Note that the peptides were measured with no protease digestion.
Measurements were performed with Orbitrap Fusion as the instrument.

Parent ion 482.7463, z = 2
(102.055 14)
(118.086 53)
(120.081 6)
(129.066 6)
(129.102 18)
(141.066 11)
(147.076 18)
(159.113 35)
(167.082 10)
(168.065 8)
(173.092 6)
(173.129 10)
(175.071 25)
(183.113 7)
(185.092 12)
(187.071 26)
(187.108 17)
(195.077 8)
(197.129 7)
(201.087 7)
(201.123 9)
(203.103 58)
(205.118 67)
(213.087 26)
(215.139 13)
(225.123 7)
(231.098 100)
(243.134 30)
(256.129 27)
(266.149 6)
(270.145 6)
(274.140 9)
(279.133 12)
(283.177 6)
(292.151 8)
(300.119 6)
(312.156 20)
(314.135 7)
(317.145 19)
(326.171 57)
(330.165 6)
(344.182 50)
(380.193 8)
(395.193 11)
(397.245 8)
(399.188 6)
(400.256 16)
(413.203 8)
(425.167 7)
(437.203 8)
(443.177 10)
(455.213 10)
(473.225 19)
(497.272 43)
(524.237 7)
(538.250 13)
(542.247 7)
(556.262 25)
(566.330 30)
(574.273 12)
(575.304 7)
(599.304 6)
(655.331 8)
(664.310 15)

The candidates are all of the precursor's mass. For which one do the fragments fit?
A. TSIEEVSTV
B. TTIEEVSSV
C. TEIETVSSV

The answer is TEIETVSSV, option C. The number of matched b and y ions is 1 for A, 5 for B and 7 for C.

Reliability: confident, 99%
Fragment ions: {"102.055": "imm(E)", "118.086": "y1+", "147.076": "int(SS-CO)", "173.129": "int(TV-CO)", "175.071": "int(SS)", "183.113": "int(TV-H2O)", "187.108": "y2-H2O+", "201.123": "int(TV)", "203.103": "a2+", "205.118": "y2+", "213.087": "b2-H2O+", "215.139": "int(EI-CO)", "225.123": "int(EI-H2O)", "231.098": "b2+", "243.134": "int(EI)", "274.140": "y3-H2O+", "292.151": "y3+", "312.156": "int(ETV-H2O)", "326.171": "b3-H2O+", "330.165": "int(ETV)", "344.182": "b3+", "455.213": "b4-H2O+", "473.225": "b4+", "556.262": "b5-H2O+", "574.273": "b5+", "655.331": "b6-H2O+"}